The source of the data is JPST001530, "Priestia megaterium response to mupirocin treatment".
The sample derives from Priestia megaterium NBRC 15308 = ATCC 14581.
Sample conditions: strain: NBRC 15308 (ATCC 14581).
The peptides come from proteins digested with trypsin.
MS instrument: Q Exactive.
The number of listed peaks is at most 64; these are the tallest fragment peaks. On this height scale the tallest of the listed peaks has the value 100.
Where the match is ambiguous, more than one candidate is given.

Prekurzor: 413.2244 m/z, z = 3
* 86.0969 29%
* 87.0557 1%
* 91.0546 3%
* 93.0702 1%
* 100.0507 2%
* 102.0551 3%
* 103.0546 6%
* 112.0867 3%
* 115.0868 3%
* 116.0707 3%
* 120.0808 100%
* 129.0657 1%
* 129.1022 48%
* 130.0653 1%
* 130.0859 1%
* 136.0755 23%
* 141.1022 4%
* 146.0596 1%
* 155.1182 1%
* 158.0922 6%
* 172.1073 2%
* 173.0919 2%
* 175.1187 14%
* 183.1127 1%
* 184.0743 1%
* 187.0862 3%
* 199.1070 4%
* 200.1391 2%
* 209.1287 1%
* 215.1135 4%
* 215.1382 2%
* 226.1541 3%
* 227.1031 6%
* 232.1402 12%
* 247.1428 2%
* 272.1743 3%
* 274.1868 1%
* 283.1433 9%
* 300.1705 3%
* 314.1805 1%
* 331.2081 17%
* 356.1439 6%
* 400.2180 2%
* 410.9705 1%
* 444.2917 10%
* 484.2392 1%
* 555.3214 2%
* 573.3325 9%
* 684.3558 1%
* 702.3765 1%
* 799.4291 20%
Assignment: FYKPEELVGR (99%)
Mods: none; Molecular formula: C58H88N14O16; Precursor error: +0.9 ppm; Explained intensity: 73%; Cleavages seen: 7 of 9; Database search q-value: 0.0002; Protein: Methionine--tRNA ligase (metG, A0A0B6AGZ0); Location: 604-613; Neutral mass: 1236.651 Da; Residues whose order the peaks leave open: F1-K3
Peak annotations: y1 175.12, y2 232.14, y3 331.21, y4 444.29, y5 573.33, y6 702.38, y7 799.43, y7 2+ 400.22, y1-NH3 158.09, y2-NH3 215.11, y3-NH3 314.18, y5-H2O 555.32, a2 283.14, internal PE-CO 199.11, internal KP 226.15, internal PE 227.10, internal PEE 356.14, internal KPEE 484.24, imm L/I 86.10, imm E 102.06, imm R-NH3 112.09, imm F 120.08, imm Y 136.08